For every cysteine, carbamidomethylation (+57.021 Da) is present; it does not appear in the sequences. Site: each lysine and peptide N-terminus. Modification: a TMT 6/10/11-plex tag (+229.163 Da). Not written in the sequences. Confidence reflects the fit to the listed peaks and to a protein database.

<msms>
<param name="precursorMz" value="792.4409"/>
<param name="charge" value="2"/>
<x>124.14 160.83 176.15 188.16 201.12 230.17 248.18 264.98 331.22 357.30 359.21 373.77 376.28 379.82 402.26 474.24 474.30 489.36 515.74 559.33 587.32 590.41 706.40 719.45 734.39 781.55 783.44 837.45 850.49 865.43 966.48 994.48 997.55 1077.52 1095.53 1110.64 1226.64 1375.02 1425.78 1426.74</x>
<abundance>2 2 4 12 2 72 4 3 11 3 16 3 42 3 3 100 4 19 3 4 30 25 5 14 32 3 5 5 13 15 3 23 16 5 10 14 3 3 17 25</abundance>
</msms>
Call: EDIFMETLK
Estimated confidence: very strong, 99%
Mods: only the fixed ones
Formula: C66[13C]8H120N12[15N]2O21S
Calculated mass: 1582.8682 Da
Intensity explained: 82%
Bond coverage: 8 of 8
From protein: Zinc-alpha-2-glycoprotein (AZGP1, P25311)
Protein positions: 94-102
Organism: Homo sapiens
Order not fixed by the main ion series: none
Peak annotations: {"230.17": "tag ion", "331.22": "a1", "359.21": "b1", "376.28": "y1", "474.24": "b2", "489.36": "y2", "559.33": "a3", "587.32": "b3", "590.41": "y3", "706.40": "a4", "719.45": "y4", "734.39": "b4", "783.44": "precursor-H2O++", "850.49": "y5", "865.43": "b5", "966.48": "a6", "994.48": "b6", "997.55": "y6", "1077.52": "b7-H2O", "1095.53": "b7", "1110.64": "y7"}

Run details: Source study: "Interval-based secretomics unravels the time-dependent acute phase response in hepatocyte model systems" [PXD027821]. Material from Homo sapiens was analysed. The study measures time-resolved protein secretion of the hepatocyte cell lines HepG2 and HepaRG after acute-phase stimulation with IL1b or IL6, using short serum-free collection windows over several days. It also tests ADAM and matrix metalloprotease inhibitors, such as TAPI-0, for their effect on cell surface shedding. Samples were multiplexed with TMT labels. Secretomes dried, processed by SP3, digested with trypsin/LysC, TMT-labelled, pooled, high-pH reversed-phase fractionated into 8 fractions; nanoLC C18 50 cm, DDA on Q Exactive Plus or Orbitrap Fusion Lumos. Sample conditions: material: secretome (cell culture supernatant). Proteins were cut into peptides with trypsin.